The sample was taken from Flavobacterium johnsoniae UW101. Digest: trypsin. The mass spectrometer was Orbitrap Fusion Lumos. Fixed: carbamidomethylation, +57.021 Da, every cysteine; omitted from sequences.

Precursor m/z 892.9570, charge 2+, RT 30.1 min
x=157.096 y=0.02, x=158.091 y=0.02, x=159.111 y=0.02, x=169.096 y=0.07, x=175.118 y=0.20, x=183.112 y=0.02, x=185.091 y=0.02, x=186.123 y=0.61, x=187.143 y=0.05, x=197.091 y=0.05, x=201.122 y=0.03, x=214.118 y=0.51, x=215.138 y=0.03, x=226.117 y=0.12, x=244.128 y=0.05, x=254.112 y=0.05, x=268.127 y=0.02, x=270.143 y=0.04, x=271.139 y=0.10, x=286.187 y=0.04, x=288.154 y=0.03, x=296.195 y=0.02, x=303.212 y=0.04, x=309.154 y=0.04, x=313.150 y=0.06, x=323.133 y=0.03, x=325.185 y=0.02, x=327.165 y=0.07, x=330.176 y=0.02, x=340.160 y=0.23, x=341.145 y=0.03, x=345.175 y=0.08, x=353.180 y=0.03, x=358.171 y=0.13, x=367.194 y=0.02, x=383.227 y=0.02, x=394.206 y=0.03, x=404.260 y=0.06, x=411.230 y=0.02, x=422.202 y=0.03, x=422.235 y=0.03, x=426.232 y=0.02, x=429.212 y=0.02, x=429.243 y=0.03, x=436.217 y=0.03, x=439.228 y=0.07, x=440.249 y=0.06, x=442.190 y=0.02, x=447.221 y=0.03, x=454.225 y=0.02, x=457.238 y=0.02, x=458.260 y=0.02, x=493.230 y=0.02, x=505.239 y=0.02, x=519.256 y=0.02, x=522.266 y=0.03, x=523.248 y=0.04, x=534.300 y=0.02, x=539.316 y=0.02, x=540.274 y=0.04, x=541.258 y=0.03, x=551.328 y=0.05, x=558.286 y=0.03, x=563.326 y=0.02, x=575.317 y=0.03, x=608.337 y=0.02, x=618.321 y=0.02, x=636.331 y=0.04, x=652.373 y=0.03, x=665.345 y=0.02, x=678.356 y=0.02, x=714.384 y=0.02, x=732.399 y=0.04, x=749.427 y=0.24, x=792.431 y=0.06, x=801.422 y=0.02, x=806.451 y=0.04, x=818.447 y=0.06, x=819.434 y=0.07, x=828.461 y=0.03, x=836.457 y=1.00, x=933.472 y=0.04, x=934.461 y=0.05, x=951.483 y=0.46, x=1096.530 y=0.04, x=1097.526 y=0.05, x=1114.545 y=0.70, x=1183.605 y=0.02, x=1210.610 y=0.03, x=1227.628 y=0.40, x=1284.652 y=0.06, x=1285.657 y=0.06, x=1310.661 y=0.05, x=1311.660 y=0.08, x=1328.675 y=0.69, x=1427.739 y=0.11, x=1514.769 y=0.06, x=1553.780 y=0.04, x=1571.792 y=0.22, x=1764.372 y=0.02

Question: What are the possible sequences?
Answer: NVGSVTLYDSPTFTKR, 0.99

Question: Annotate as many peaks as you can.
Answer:
175.118 → y(1)
303.212 → y(2)
404.260 → y(3)
551.328 → y(4)
652.373 → y(5)
749.427 → y(6)
836.457 → y(7)
951.483 → y(8)
1114.545 → y(9)
1227.628 → y(10)
1328.675 → y(11)
1427.739 → y(12)
714.384 → y(12)^2
1514.769 → y(13)
1571.792 → y(14)
214.118 → b(2)
271.139 → b(3)
358.171 → b(4)
457.238 → b(5)
558.286 → b(6)
158.091 → y(1)-17
286.187 → y(2)-17
534.300 → y(4)-17
732.399 → y(6)-17
818.447 → y(7)-18
819.434 → y(7)-17
933.472 → y(8)-18
934.461 → y(8)-17
1096.530 → y(9)-18
1097.526 → y(9)-17
1210.610 → y(10)-17
1310.661 → y(11)-18
1311.660 → y(11)-17
1553.780 → y(14)-18
197.091 → b(2)-17
254.112 → b(3)-17
340.160 → b(4)-18
341.145 → b(4)-17
439.228 → b(5)-18
540.274 → b(6)-18
541.258 → b(6)-17
186.123 → a(2)
330.176 → a(4)
429.243 → a(5)
157.096 → int VG
183.112 → int VT-18
185.091 → int SP
187.143 → int TL-28
201.122 → int VT
215.138 → int TL
226.117 → int VGS-18
244.128 → int VGS
270.143 → int SVT-18
288.154 → int SVT
345.175 → int GSVT
447.221 → int PTFT
493.230 → int TLYD
575.317 → int PTFTK